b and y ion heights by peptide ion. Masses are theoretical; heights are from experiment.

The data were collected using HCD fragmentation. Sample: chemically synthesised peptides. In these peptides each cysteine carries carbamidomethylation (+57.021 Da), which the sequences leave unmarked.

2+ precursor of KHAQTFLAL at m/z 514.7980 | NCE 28
- 132.1019 (659) [y1]
- 203.1390 (889) [y2]
- 266.1612 (90) [b2]
- 316.2231 (90) [y3]
- 337.1983 (90) [b3]
- 357.1901 (250) [b6++]
- 413.7321 (410) [b7++]
- 449.2507 (440) [b8++]
- 463.2915 (10) [y4]
- 465.2568 (80) [b4]
- 566.3045 (90) [b5]
- 713.3729 (509) [b6]
- 826.4570 (999) [b7]
- 897.4941 (639) [b8]

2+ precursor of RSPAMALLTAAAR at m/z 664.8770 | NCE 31
- 175.1190 (999) [y1]
- 244.1404 (357) [b2]
- 246.1561 (71) [y2]
- 364.1996 (143) [b7++]
- 388.2303 (71) [y4]
- 412.2303 (71) [b4]
- 420.7416 (143) [b8++]
- 471.2655 (214) [b9++]
- 489.2780 (107) [y5]
- 506.7841 (36) [b10++]
- 542.3026 (71) [b11++]
- 543.3104 (107) [y11++]
- 602.3621 (71) [y6]
- 614.3079 (178) [b6]
- 715.4461 (107) [y7]
- 727.3920 (250) [b7]
- 786.4832 (143) [y8]
- 840.4760 (178) [b8]
- 917.5237 (107) [y9]
- 941.5237 (71) [b9]
- 988.5608 (107) [y10]
- 1012.5608 (178) [b10]
- 1083.5979 (178) [b11]
- 1085.6135 (749) [y11]
- 1154.6350 (357) [b12]
- 1172.6456 (642) [y12]

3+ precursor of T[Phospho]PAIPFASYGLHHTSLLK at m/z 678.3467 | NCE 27
- 147.1128 (40) [y1]
- 260.1969 (20) [y2]
- 279.0740 (30) [b2]
- 350.1112 (40) [b3]
- 418.2429 (10) [y7++]
- 463.1952 (40) [b4]
- 561.3607 (20) [y5]
- 584.8273 (30) [y10++]
- 628.3433 (20) [y11++]
- 663.8619 (30) [y12++]
- 698.4196 (40) [y6]
- 737.3961 (40) [y13++]
- 785.9225 (999) [y14++]
- 835.4785 (40) [y7]
- 842.4645 (410) [y15++]
- 877.9830 (80) [y16++]
- 926.5094 (100) [y17++]
- 1005.5840 (30) [y9]
- 1168.6473 (20) [y10]
- 1255.6793 (10) [y11]

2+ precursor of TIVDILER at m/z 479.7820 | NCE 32
- 175.1190 (80) [y1]
- 215.1390 (260) [b2]
- 304.1616 (20) [y2]
- 314.2074 (10) [b3]
- 417.2456 (70) [y3]
- 429.2344 (10) [b4]
- 530.3297 (280) [y4]
- 645.3566 (380) [y5]
- 744.4250 (999) [y6]
- 857.5091 (20) [y7]

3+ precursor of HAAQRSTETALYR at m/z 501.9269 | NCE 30
- 175.1190 (80) [y1]
- 209.1033 (170) [b2]
- 282.6537 (10) [b5++]
- 338.1823 (20) [y2]
- 376.6935 (20) [b7++]
- 408.1990 (10) [b4]
- 441.2148 (30) [b8++]
- 451.2664 (20) [y3]
- 491.7387 (30) [b9++]
- 522.3035 (40) [y4]
- 527.2573 (90) [b10++]
- 548.7909 (10) [y9++]
- 583.7993 (50) [b11++]
- 612.8202 (60) [y10++]
- 623.3511 (60) [y5]
- 648.3387 (719) [y11++]
- 683.8573 (999) [y12++]
- 752.3937 (20) [y6]
- 853.4414 (20) [y7]
- 940.4734 (40) [y8]